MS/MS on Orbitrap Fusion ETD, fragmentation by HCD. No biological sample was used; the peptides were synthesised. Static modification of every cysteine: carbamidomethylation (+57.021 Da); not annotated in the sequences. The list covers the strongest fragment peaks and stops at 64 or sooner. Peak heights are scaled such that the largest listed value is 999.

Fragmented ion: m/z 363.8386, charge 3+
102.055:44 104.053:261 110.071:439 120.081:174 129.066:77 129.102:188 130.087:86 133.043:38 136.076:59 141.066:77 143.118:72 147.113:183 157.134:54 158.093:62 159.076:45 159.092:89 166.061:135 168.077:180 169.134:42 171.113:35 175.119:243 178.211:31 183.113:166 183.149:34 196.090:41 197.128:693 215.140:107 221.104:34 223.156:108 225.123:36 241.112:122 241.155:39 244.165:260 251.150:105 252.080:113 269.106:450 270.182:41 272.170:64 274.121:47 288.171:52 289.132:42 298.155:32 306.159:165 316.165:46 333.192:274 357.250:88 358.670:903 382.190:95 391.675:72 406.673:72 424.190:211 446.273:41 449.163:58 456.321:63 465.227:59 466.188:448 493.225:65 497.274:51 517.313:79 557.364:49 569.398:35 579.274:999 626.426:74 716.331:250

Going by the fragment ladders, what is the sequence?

With m/z 363.8386 and charge 3+, the precursor has a neutral mass of 1088.494 Da.

y series, C-terminal residue first, counted from water plus a proton (19.018):
y1 175.119: +156.101 = R
y2 306.159: +131.040 = M
y3 466.188: +160.029 = C(+57.02)
y4 579.274: +113.086 = L/I
y5 716.331: +137.057 = H
Last y ion to MH+: 373.17 = a gap, not read here

These singly charged ions give only part of the sequence: [gap 373.17]HLCMR. L is written for L/I.

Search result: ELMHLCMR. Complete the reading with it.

ELM accounts for the 373.17 gap (calc. 373.167).
Peptide mass: 1088.493 Da (calculated).

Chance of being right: 99%
What each peak is: a1 102.055, imm. M 104.053, imm. H 110.071, imm. C(cam) 133.043, y1-NH3 158.093, y1 175.119, a2 215.140, internal HL-CO 223.156, b2-H2O 225.123, internal MH-CO 241.112, internal HL 251.150, internal MH 269.106, internal LC 274.121, y2-NH3 289.132, y2 306.159, y5(2+) 358.670, internal LMH 382.190, y6(2+) 424.190, y3-NH3 449.163, y3 466.188, b4-H2O 493.225, y4 579.274, y5 716.331